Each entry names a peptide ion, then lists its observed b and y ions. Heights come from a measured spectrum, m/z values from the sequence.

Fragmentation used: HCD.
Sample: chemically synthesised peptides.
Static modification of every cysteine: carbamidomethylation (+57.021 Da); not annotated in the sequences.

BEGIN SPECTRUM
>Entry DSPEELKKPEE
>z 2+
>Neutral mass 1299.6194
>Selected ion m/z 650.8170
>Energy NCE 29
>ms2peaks
203.0663; 3 [b2]
374.1558; 16 [y3]
429.1616; 3 [b4]
436.7398; 4 [y7^2]
501.2611; 6 [y8^2]
502.2508; 10 [y4]
549.7875; 100 [y9^2]
558.2042; 4 [b5]
577.2904; 5 [b10^2]
593.3035; 28 [y10^2]
630.3457; 7 [y5]
671.2883; 3 [b6]
743.4298; 8 [y6]
872.4724; 10 [y7]
927.4782; 5 [b8]
1001.5150; 9 [y8]
1098.5677; 5 [y9]
END SPECTRUM

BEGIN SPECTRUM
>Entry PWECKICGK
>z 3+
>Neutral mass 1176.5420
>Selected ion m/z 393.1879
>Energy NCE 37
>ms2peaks
147.1128; 61 [y1]
204.1343; 46 [y2]
284.1393; 34 [b2]
303.1756; 2 [y5^2]
364.1649; 100 [y3]
383.1909; 5 [y6^2]
413.1819; 14 [b3]
477.2490; 42 [y4]
573.2126; 3 [b4]
605.3439; 10 [y5]
701.3076; 1 [b5]
765.3746; 7 [y6]
894.4172; 7 [y7]
END SPECTRUM

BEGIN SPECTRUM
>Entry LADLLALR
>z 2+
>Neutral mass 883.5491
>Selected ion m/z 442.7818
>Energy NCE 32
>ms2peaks
175.1190; 28 [y1]
185.1284; 24 [b2]
288.2030; 5 [y2]
300.1554; 33 [b3]
359.2401; 25 [y3]
413.2395; 7 [b4]
472.3242; 42 [y4]
585.4083; 40 [y5]
700.4352; 100 [y6]
771.4723; 54 [y7]
END SPECTRUM

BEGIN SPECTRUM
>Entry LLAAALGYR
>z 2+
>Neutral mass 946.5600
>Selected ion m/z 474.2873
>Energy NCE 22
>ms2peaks
227.1754; 44 [b2]
298.2125; 14 [b3]
338.1823; 1 [y2]
361.2032; 3 [y7^2]
369.2496; 5 [b4]
395.2037; 14 [y3]
417.7452; 3 [y8^2]
440.2867; 6 [b5]
508.2878; 12 [y4]
553.3708; 3 [b6]
579.3250; 18 [y5]
650.3621; 23 [y6]
721.3992; 100 [y7]
834.4832; 7 [y8]
END SPECTRUM

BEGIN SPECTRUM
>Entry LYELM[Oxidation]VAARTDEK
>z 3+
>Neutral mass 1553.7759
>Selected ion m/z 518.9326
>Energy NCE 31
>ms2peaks
147.1128; 36 [y1]
276.1554; 41 [y2]
277.1547; 31 [b2]
391.1823; 2 [y3]
406.1973; 9 [b3]
445.2405; 4 [y8^2]
492.2300; 3 [y4]
518.7582; 34 [y9^2]
575.3002; 44 [y10^2]
639.8215; 100 [y11^2]
640.3212; 49 [b11^2]
648.3311; 9 [y5]
721.3532; 67 [y12^2]
790.4053; 22 [y7]
889.4738; 18 [y8]
1036.5092; 3 [y9]
END SPECTRUM

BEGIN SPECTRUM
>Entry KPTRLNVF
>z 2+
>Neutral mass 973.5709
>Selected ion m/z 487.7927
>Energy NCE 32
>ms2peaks
166.0863; 11 [y1]
226.1550; 2 [b2]
265.1547; 2 [y2]
327.2027; 3 [b3]
355.7190; 6 [b6^2]
405.2532; 8 [b7^2]
423.7452; 5 [y7^2]
648.3828; 2 [y5]
710.4308; 7 [b6]
749.4304; 13 [y6]
809.4992; 3 [b7]
846.4832; 100 [y7]
END SPECTRUM

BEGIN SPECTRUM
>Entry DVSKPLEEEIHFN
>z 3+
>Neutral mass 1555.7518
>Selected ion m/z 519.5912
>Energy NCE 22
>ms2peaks
133.0608; 2 [y1]
215.1026; 20 [b2]
280.1292; 2 [y2]
385.2082; 2 [b7^2]
417.1881; 2 [y3]
514.2507; 1 [b9^2]
530.2722; 4 [y4]
564.2720; 6 [y9^2]
628.3195; 3 [y10^2]
639.3223; 1 [b11^2]
640.3665; 1 [b6]
659.3148; 4 [y5]
671.8355; 100 [y11^2]
769.4091; 2 [b7]
788.3574; 5 [y6]
1127.5367; 3 [y9]
END SPECTRUM

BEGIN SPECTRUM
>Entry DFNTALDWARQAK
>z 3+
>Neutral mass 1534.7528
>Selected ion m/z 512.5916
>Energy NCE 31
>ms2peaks
147.1128; 9 [y1]
218.1499; 4 [y2]
263.1026; 22 [b2]
346.2085; 1 [y3]
377.1456; 3 [b3]
380.2166; 16 [y6^2]
437.7301; 12 [y7^2]
478.1932; 1 [b4]
494.2722; 30 [y8^2]
502.3096; 5 [y4]
529.7907; 43 [y9^2]
573.3467; 11 [y5]
580.3146; 53 [y10^2]
637.3360; 100 [y11^2]
759.4260; 21 [y6]
874.4530; 29 [y7]
987.5370; 15 [y8]
1058.5741; 11 [y9]
END SPECTRUM

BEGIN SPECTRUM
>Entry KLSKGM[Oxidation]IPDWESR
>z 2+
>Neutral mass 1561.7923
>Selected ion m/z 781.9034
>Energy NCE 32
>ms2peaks
175.1190; 12 [y1]
242.1863; 11 [b2]
262.1510; 40 [y2]
329.2183; 14 [b3]
391.1936; 5 [y3]
457.3133; 26 [b4]
514.3348; 4 [b5]
577.2729; 77 [y4]
617.7979; 11 [y10^2]
661.3139; 40 [y11^2]
692.2998; 4 [y5]
717.8559; 14 [y12^2]
774.4542; 9 [b7]
789.3526; 100 [y6]
902.4366; 19 [y7]
986.5339; 12 [b9]
1049.4720; 7 [y8]
1106.4935; 39 [y9]
1234.5885; 7 [y10]
1301.6559; 4 [b11]
1321.6205; 14 [y11]
1434.7046; 4 [y12]
END SPECTRUM

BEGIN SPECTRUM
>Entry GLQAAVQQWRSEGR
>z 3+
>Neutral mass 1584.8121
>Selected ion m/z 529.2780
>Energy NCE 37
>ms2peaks
171.1128; 18 [b2]
175.1190; 8 [y1]
232.1404; 29 [y2]
299.1714; 13 [b3]
361.1830; 1 [y3]
370.2085; 6 [b4]
395.7014; 4 [y6^2]
448.2150; 10 [y4]
459.7307; 10 [y7^2]
523.7599; 32 [y8^2]
573.2941; 35 [y9^2]
608.8127; 62 [y10^2]
644.3312; 100 [y11^2]
708.3605; 46 [y12^2]
END SPECTRUM

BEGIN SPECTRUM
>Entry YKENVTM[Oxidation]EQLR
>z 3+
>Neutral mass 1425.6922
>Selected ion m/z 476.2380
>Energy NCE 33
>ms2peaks
175.1190; 34 [y1]
268.1292; 6 [b4^2]
288.2030; 34 [y2]
292.1656; 20 [b2]
317.6634; 2 [b5^2]
346.6734; 9 [y5^2]
368.1872; 10 [b6^2]
397.1973; 11 [y6^2]
416.2616; 48 [y3]
421.2082; 9 [b3]
441.7049; 2 [b7^2]
535.2511; 20 [b4]
545.3042; 100 [y4]
632.3217; 7 [y10^2]
634.3195; 16 [b5]
692.3396; 51 [y5]
735.3672; 4 [b6]
793.3873; 18 [y6]
892.4557; 1 [y7]
END SPECTRUM

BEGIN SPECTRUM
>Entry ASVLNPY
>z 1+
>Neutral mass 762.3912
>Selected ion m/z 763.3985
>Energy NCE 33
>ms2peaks
159.0764; 3 [b2]
182.0812; 1 [y1]
258.1448; 24 [b3]
279.1339; 100 [y2]
371.2289; 13 [b4]
393.1768; 14 [y3]
485.2718; 8 [b5]
END SPECTRUM